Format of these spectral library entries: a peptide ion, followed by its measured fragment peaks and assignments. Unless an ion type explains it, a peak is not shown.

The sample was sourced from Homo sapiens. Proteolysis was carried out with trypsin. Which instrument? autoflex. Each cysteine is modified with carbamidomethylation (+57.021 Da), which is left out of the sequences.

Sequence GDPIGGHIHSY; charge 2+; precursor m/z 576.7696
183.148[0.167] PI-CO internal
211.141[0.131] PI internal
383.185[0.178] b4
388.155[0.092] y3-H2O
406.168[0.261] y3
445.230[0.095] GHIH internal
490.747[0.299] y9 2+
519.253[0.081] y4
752.334[0.126] y7-H2O
770.357[1.000] y7
883.447[0.101] y8
980.493[0.180] y9
Reliability: high